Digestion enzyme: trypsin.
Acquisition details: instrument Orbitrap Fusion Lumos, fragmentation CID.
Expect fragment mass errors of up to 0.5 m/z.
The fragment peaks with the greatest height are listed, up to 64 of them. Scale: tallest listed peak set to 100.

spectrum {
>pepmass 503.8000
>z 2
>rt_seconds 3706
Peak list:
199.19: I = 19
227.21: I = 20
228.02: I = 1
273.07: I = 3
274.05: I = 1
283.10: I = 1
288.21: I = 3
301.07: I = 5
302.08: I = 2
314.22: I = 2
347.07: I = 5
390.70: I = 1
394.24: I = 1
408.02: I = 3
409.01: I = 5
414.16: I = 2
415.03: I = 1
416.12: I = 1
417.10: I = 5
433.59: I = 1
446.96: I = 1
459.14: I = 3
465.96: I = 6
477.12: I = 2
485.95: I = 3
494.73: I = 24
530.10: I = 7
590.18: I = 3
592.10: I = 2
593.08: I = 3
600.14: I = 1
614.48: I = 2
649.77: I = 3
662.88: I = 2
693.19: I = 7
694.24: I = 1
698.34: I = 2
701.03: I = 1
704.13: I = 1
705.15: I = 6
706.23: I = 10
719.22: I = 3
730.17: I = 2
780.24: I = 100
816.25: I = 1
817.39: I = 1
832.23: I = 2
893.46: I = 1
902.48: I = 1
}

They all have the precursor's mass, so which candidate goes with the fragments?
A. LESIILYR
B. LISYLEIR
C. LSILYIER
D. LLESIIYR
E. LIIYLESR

Choose B, LISYLEIR.

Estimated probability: 99%
Peak labels:
780.24: y6+
494.73: precursor-H2O++
227.21: b2+
199.19: a2+
693.19: y5+
530.10: y4+
347.07: y5++
417.10: y3+
590.18: b5+
459.14: b4-H2O+
719.22: b6+
477.12: b4+
694.24: y5+ M+1